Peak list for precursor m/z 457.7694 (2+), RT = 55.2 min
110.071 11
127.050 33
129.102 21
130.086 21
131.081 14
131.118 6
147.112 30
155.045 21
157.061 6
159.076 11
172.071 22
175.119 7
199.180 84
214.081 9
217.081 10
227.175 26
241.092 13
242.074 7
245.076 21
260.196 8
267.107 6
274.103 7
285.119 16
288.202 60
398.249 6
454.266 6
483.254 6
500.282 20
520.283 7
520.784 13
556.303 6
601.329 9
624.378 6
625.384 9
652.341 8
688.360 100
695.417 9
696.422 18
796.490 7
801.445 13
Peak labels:
* 175.119 = y1
* 199.180 = a2
* 227.175 = b2
* 288.202 = y2
* 483.254 = y4-NH3
* 500.282 = y4
* 601.329 = y5
* 688.360 = y6
* 801.445 = y7
Best candidate: LLSTPDLR
Confidence: 99%
Modified residues: none
Formula: C40H71N11O13
Mass error: +1.1 ppm
Bond coverage: 6 of 7
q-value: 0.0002
Measured neutral mass: 913.524 Da

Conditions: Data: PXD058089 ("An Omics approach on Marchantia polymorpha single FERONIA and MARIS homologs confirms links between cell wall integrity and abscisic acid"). Organism: Marchantia polymorpha. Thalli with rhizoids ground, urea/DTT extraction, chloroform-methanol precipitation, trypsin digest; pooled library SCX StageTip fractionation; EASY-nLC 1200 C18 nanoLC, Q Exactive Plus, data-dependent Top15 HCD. Sample conditions: run type: fraction series; material: thallus with rhizoids; pooled conditions: Tak-1, Tak-2, Mpfer-1, Mpmri-1; extract: strong cation exchange fractionation; fraction: SCX fraction 7. Proteins were digested with trypsin. Recorded with HCD fragmentation (instrument: Q Exactive Plus).